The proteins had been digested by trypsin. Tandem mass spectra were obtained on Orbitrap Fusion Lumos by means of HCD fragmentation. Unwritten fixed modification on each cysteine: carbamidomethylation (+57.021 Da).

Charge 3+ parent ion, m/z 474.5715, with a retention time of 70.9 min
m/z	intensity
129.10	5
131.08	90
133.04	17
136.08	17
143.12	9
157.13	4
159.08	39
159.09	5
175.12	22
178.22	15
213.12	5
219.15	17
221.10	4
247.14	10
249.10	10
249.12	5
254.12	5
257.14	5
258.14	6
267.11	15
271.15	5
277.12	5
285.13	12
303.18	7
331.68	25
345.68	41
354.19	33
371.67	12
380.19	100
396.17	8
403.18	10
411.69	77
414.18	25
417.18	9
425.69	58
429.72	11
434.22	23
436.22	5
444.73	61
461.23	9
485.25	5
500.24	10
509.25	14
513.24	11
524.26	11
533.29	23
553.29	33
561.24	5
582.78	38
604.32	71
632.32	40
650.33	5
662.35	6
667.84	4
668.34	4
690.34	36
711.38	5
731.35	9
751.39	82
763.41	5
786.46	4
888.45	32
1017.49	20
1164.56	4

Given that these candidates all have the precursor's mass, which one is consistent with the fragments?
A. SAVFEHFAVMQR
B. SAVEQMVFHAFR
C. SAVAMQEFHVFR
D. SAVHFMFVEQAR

Select A (SAVFEHFAVMQR). Matching the b and y ions to the spectrum gives 16 for A, 7 for B, 7 for C and 7 for D.

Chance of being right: 99%
Labelled peaks: y1 at 175.12; y2 at 303.18; y3 at 434.22; y4 at 533.29; y5 at 604.32; y6 at 751.39; y7 at 888.45; y7 2+ at 444.73; y8 at 1017.49; y8 2+ at 509.25; y9 at 1164.56; y9 2+ at 582.78; y10 2+ at 632.32; y11 2+ at 667.84; b2 at 159.08; b3 at 258.14; y8-H2O 2+ at 500.24; a2 at 131.08; internal VF-CO at 219.15; internal VF at 247.14; internal EH-H2O at 249.10; internal FE-CO at 249.12; internal HF-CO at 257.14; internal EH at 267.11; internal FE at 277.12; internal HF at 285.13; internal FEH-H2O at 396.17; internal FEH at 414.18; internal VFEH at 513.24; internal FEHF at 561.24; y11 2+ iso1 at 668.34